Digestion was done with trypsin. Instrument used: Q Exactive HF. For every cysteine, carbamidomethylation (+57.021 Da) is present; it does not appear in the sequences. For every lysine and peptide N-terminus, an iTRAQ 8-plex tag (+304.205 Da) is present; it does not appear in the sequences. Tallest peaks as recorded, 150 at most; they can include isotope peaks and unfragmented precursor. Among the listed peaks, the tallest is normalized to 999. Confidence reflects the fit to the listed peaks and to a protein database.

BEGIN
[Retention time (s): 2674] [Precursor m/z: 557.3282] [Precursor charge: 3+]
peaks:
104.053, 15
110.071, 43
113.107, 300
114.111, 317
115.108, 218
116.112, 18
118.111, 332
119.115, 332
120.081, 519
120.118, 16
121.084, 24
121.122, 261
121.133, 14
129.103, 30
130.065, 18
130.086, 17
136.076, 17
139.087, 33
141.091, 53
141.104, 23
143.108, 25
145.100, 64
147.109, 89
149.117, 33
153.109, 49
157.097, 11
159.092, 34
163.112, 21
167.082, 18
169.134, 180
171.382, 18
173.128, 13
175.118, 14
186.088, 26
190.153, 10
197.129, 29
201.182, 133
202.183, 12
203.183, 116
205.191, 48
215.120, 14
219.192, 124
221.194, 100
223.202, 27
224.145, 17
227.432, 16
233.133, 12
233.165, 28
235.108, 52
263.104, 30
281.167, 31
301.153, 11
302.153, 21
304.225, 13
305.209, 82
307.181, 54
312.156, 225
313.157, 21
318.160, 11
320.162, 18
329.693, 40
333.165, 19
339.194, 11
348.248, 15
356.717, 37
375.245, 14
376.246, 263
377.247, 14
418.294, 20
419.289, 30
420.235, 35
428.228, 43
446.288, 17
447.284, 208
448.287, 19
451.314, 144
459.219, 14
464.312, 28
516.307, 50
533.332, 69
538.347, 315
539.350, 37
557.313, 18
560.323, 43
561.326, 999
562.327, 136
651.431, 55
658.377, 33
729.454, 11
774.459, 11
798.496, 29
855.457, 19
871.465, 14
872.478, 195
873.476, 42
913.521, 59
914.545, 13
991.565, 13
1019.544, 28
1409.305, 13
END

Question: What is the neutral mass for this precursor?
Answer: 1668.963 Da, where the mass equals 3 times (m/z − 1.00728).

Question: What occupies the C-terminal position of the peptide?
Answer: The residue is lysine (K).

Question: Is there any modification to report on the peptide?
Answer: The answer is no.

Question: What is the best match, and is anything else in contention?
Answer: AANPVDFLSK
How sure: firm, 99%

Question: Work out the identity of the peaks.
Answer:
113.107: reporter
114.111: reporter
115.108: reporter
116.112: reporter
118.111: reporter
119.115: reporter
120.118: reporter
121.122: reporter
169.134: int(PV-CO)
197.129: int(PV)
305.209: intact tag
348.248: a1
376.246: b1
377.247: b1 iso1
419.289: a2
447.284: b2
448.287: b2 iso1
451.314: y1
459.219: int(PVDF)
533.332: a3
538.347: y2
539.350: y2 iso1
561.326: b3
562.327: b3 iso1
651.431: y3
658.377: b4
798.496: y4
872.478: b6
873.476: b6 iso1
913.521: y5
1019.544: b7

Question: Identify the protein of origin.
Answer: pre-rRNA processing protein FTSJ3 (FTSJ3, A0A8C2RW73), residues 260 to 269.

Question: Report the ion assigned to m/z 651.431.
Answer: Ion: y3. m/z: 651.431. Corresponds to the last 3 residues (LSK), charge 1+.

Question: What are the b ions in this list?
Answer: b1, b2, b3, b4, b6 and b7.

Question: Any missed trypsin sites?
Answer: Count: 0.